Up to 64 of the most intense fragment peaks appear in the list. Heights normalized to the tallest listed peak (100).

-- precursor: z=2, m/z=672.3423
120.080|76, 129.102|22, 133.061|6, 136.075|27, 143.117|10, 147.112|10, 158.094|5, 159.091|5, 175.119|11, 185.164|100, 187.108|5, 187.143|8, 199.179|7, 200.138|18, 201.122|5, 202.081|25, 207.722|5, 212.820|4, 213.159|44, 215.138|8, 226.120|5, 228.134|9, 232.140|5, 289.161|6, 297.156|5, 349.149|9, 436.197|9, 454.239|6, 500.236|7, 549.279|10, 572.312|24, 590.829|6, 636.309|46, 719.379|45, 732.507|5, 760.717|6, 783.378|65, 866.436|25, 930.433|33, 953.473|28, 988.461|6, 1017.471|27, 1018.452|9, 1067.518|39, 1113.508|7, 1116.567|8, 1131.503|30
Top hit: VLNSFFSLM(ox)NR
P(correct): 99%
Modified residues: oxidation on M9
Calculated monoisotopic mass: 1342.6704 Da
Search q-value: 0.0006
From protein: Dynein heavy chain, cytoplasmic (dhcA, P34036)
Residues: 2533-2543
Annotated peaks:
ion	m/z
immonium F	120.080
y1-NH3	158.094
y1	175.119
a2	185.164
int LN-CO	200.138
int SL	201.122
int NS	202.081
b2	213.159
int LN	228.134
y2	289.161
int NSF	349.149
y3	436.197
y8-H2O++	500.236
y4	549.279
y5-CH4SO	572.312
y5	636.309
y6-CH4SO	719.379
y6	783.378
y7	930.433
y8-CH4SO	953.473
y8	1017.471
y9-CH4SO	1067.518
y9-H2O	1113.508
y9	1131.503

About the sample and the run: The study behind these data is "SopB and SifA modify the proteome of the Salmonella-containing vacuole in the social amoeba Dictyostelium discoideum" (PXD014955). The study covers Dictyostelium discoideum and Salmonella enterica subsp. enterica serovar Typhimurium str. 14028S. Sample conditions: fraction: gel slice 2. For digestion, trypsin was used. Instrument used: Q Exactive. Fragmentation used: HCD.